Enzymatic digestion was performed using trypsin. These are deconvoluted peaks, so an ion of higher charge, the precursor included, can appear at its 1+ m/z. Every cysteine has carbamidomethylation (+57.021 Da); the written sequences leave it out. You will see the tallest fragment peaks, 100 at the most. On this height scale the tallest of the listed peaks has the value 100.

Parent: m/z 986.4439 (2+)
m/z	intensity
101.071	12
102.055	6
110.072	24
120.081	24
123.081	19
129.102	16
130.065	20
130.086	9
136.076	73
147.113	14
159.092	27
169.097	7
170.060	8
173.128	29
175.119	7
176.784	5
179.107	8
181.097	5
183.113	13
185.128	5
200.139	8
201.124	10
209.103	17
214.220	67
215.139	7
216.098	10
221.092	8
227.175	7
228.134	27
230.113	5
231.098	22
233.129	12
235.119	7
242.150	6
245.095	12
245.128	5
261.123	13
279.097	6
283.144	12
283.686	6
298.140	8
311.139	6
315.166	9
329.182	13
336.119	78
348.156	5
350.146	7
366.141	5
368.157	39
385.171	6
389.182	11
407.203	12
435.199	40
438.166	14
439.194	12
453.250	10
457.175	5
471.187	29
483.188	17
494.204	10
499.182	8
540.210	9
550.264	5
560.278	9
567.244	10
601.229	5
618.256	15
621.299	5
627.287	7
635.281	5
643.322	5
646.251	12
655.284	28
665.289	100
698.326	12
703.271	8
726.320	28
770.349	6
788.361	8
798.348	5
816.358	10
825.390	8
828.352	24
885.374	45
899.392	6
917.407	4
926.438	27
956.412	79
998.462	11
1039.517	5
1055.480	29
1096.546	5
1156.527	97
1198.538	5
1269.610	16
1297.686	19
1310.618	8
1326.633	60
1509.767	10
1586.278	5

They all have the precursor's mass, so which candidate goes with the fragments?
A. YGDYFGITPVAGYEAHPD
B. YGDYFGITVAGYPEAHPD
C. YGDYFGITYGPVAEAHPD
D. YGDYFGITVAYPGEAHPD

Final answer: B, YGDYFGITVAGYPEAHPD. b and y ions matched in the spectrum: 14 for A, 18 for B, 14 for C and 16 for D.

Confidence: confident
Labelled peaks: 231.098 y2 +PD | 368.157 y3 +H | 439.194 y4 +A | 665.289 y6 +PE | 828.352 y7 +Y | 885.374 y8 +G | 956.412 y9 +A | 1055.480 y10 +V | 1156.527 y11 +T | 1269.610 y12 +I | 1326.633 y13 +G | 221.092 b2 +YG | 336.119 b3 +D | 499.182 b4 +Y | 646.251 b5 +F | 703.271 b6 +G | 816.358 b7 +I | 917.407 b8 +T | 350.146 y3-18 | 798.348 b7-18 | 899.392 b8-18 | 998.462 b9-18 | 471.187 a4 | 618.256 a5 | 788.361 a7 | 173.128 internal TV-28 | 183.113 internal TV-18 | 201.124 internal TV | 209.103 internal AH | 215.139 internal IT | 228.134 internal VAG | 233.129 internal YP-28 | 235.119 internal HP | 261.123 internal YP | 279.097 internal DY | 283.144 internal YF-28 | 298.140 internal PEA | 311.139 internal YF | 329.182 internal TVAG | 389.182 internal AGYP | 435.199 internal PEAH | 483.188 internal GDYF | 102.055 immonium E | 110.072 immonium H | 120.081 immonium F | 136.076 immonium Y